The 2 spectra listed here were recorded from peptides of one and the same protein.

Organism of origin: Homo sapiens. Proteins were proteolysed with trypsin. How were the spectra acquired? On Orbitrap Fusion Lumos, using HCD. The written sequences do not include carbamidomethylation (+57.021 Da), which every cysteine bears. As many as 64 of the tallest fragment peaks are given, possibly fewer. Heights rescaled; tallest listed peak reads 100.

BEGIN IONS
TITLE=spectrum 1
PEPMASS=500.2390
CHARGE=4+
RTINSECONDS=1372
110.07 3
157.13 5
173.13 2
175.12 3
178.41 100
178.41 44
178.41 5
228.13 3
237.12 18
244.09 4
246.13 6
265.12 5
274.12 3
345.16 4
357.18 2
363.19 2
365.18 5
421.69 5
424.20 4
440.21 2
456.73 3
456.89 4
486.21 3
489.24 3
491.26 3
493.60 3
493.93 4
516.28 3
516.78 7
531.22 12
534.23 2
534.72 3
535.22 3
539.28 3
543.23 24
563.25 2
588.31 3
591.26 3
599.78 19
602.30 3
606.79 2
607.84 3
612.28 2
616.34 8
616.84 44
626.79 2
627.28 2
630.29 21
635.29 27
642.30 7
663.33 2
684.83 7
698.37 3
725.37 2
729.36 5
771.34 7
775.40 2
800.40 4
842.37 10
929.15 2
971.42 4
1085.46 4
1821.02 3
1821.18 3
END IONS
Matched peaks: y1 175.12 | y5 642.30 | y6 771.34 | y7 842.37 | y7 2+ 421.69 | y8 971.42 | y8 2+ 486.21 | y9 1085.46 | y9 2+ 543.23 | y10 2+ 599.78 | y11 2+ 635.29 | y12 2+ 684.83 | y12 3+ 456.89 | b2 274.12 | b3 345.16 | b5 531.22 | b6 630.29 | b7 729.36 | b8 800.40 | y9-H2O 2+ 534.23 | y9-NH3 2+ 534.72 | y10-NH3 2+ 591.26 | b6-H2O 612.28 | a2 246.13 | a6 602.30 | int. LNE 357.18 | immonium H 110.07 | y9-NH3 2+ isotope 535.22
Likeliest peptide: CIAGEVVALNEAESNHER [almost certain, 99%]

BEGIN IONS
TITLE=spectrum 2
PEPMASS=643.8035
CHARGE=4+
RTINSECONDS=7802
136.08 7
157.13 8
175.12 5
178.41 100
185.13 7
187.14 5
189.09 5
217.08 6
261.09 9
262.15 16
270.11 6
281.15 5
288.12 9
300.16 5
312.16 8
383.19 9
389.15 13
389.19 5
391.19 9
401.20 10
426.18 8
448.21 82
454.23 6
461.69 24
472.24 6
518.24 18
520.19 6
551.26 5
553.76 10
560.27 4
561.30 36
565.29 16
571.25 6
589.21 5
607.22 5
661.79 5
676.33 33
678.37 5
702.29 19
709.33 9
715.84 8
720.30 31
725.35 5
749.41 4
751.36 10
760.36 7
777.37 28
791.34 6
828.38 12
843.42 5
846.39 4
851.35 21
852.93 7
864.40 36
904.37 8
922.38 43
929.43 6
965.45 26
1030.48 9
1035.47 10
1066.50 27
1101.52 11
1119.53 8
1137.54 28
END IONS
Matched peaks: y1 175.12 | y2 262.15 | y3 391.19 | y4 448.21 | y5 561.30 | y5 2+ 281.15 | y6 676.33 | y7 777.37 | y7 2+ 389.19 | y8 864.40 | y9 965.45 | y10 1066.50 | y11 1137.54 | b2 261.09 | b3 389.15 | b4 520.19 | b5 607.22 | b6 720.30 | b7 851.35 | b8 922.38 | b9 1035.47 | y8-H2O 846.39 | y11-H2O 1119.53 | y11-H2O 2+ 560.27 | y15-H2O 2+ 760.36 | b5-H2O 589.21 | b6-H2O 702.29 | b8-H2O 904.37 | int. AL-CO 157.13 | int. AL 185.13 | int. TS 189.09 | int. DT 217.08 | int. ADT-H2O 270.11 | int. ADT 288.12 | int. LAD 300.16 | int. LADT 401.20
Likeliest peptide: MEQMSLMALADTIATTSTDIGESR [almost certain, 99%]

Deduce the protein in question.
DmX-like protein 1 (DMXL1, Q9Y485).